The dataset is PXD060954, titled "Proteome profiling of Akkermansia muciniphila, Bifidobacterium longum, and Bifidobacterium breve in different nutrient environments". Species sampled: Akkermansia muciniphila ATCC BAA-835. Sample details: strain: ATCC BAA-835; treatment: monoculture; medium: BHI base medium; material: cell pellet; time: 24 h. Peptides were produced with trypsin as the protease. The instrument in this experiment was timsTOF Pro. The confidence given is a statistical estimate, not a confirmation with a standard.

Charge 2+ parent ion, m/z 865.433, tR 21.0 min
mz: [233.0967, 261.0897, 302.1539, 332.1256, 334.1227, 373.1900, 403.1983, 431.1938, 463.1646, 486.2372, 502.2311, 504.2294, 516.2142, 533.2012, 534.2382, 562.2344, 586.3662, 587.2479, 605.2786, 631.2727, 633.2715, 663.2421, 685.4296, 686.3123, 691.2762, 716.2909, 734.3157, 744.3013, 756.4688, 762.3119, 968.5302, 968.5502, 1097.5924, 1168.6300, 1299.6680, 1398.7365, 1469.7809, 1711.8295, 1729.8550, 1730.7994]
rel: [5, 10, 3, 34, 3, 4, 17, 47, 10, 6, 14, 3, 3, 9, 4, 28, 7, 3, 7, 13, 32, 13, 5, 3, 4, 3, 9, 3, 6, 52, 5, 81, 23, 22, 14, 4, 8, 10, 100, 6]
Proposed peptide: MEAVMAEPDAVNALIR
Conf.: 99%
PTMs: none; Formula: C73H124N20O24S2; Monoisotopic mass: 1728.8539 Da; Bonds covered: 9 of 15; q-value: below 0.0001; Source protein: GreA/GreB family elongation factor (Amuc_0531, B2UNZ9); Residues: 195-210; Protein's organism: Akkermansia muciniphila; Measured neutral mass: 1728.851 Da
Peak identities: a2 = 233.0967; b2 = 261.0897; internal AVM = 302.1539; b3 = 332.1256; internal AVMA = 373.1900; a4 = 403.1983; b4 = 431.1938; a5 = 534.2382; b5 = 562.2344; y5 = 586.3662; a6 = 605.2786; b6 = 633.2715; y6 = 685.4296; a7 = 734.3157; b7-H2O = 744.3013; y7 = 756.4688; b7 = 762.3119; y9 = 968.5502; y10 = 1097.5924; y11 = 1168.6300; y12 = 1299.6680; y13 = 1398.7365; y14 = 1469.7809; precursor = 1729.8550